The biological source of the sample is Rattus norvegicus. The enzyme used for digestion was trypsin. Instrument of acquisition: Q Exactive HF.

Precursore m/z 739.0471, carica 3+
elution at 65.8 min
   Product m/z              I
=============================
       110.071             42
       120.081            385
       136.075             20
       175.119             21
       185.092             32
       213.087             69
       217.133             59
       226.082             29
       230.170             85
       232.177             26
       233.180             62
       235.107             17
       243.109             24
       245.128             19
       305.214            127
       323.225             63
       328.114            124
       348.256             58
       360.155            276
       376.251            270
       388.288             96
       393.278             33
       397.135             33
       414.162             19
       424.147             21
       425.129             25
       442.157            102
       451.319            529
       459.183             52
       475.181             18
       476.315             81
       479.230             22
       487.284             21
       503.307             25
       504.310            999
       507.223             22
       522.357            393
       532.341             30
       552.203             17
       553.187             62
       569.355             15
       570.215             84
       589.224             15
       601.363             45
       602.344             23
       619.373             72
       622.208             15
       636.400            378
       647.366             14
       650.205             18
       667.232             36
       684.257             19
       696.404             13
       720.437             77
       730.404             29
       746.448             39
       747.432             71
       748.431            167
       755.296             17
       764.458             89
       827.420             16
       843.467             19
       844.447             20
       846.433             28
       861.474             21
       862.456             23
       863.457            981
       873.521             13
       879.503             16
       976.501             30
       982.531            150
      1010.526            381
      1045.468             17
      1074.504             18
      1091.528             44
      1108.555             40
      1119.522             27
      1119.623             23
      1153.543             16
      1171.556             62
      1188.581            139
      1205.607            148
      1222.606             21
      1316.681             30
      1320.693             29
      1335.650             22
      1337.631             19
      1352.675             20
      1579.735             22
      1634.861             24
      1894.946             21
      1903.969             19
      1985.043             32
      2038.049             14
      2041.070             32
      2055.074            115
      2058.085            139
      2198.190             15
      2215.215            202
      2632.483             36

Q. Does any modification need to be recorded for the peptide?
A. Yes, this peptide has a TMTpro tag on the N-terminus and a TMTpro tag on K14.

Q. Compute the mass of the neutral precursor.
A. 2214.119 Da, obtained as 3 × (m/z − 1.00728).

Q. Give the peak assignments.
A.
451.319 y1 +K[TMTpro]
522.357 y2 +A
636.400 y3 +N
764.458 y4 +Q
1108.555 y7 +DDN
1205.607 y8 +P
1352.675 y9 +F
376.251 b1 +[TMTpro]-A
504.310 b2 +Q
601.363 b3 +P
748.431 b4 +F
863.457 b5 +D
1010.526 b6 +F
1222.606 b8 +PD
1337.631 b9 +D
1579.735 b11 +NQ
619.373 y3-NH3
746.448 y4-H2O
747.432 y4-NH3
861.474 y5-NH3
976.501 y6-NH3
1091.528 y7-NH3
1188.581 y8-NH3
1335.650 y9-NH3
487.284 b2-NH3
846.433 b5-NH3
348.256 a1
476.315 a2
720.437 a4
982.531 a6
185.092 internal PD-CO
213.087 internal PD
217.133 internal PF-CO
243.109 internal NQ
245.128 internal PF
328.114 internal PDD
360.155 internal PFD
442.157 internal PDDN
475.181 internal DFPD
507.223 internal PFDF
570.215 internal PDDNQ
684.257 internal PDDNQN
120.081 imm(F)
305.214 cleaved tag

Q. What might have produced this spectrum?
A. [TMTpro]-AQPFDFPDDNQNAK[TMTpro]
Probability correct: 0.99
Other possibilities: none found